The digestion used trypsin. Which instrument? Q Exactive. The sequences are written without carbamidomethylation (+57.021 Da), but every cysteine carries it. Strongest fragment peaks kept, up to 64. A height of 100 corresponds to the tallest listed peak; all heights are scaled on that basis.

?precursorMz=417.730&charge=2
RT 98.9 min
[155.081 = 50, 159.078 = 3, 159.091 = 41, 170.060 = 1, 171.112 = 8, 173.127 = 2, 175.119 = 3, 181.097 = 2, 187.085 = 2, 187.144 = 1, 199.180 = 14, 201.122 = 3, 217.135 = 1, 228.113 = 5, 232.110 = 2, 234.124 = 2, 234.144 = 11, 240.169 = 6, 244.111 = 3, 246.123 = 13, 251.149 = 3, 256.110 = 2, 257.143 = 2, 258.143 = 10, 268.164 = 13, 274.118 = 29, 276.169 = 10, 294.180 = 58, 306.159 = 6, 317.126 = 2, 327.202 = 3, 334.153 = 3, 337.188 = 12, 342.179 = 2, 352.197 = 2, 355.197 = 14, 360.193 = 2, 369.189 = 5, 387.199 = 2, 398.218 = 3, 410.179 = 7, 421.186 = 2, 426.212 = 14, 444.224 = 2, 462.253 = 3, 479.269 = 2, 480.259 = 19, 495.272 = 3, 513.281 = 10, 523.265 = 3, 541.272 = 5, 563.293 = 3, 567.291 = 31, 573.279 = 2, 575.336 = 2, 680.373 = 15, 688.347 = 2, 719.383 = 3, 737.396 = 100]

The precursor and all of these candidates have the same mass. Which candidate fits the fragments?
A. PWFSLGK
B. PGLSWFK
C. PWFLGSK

B.

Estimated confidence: confident
Peak assignments: y6 at 737.396; y2 at 294.180; b2 at 155.081; immonium W at 159.091; y4 at 567.291; int(SW) at 274.118; y3 at 480.259; y5 at 680.373; b4 at 355.197; b3 at 268.164; int(SW-CO) at 246.123; b4-H2O at 337.188; a5 at 513.281; y2-H2O at 276.169; int(GLS) at 258.143; int(GL) at 171.112; int(WF-CO) at 306.159; a3 at 240.169; b5 at 541.272; int(LSW-H2O) at 369.189; b5-H2O at 523.265; int(LS) at 201.122; a4 at 327.202; y6-H2O at 719.383; int(WF) at 334.153; int(SWF) at 421.186; int(GLSW) at 444.224; int(LSW) at 387.199; int(LS-CO) at 173.127; int(SW-H2O) at 256.110; b6 at 688.347; y6-H2O++ at 360.193